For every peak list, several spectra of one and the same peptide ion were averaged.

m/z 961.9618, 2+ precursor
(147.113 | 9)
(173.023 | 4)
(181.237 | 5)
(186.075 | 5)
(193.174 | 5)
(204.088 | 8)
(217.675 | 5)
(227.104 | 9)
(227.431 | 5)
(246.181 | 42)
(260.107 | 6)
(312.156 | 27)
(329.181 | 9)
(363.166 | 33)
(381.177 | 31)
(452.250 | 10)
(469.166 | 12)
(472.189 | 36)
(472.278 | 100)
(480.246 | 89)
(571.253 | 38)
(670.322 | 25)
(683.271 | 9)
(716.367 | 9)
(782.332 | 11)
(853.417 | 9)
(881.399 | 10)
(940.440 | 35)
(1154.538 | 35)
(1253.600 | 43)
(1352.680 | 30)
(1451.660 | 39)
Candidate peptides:
1. E[Glu->pyro-Glu]VTC[Carbamidomethyl]VVVDVSHEDPEVK - 99%
Elemental formula: C82H131N21O30S
Share of listed intensity explained: 68%
Residues the ladder does not order: E1-T3, D8-V9, E12-D13, P14-E15
Fragment annotation: 147.113 = y1, 227.104 = internal-PE, 246.181 = y2, 260.107 = internal-C[Carbamidomethyl]V, 312.156 = b3, 469.166 = internal-SHED, 472.189 = b4, 472.278 = y4, 571.253 = b5, 670.322 = b6, 716.367 = y6, 853.417 = y7, 940.440 = y8, 1154.538 = y10, 1253.600 = y11, 1352.680 = y12, 1451.660 = b13

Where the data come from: Method used for fragmentation: HCD.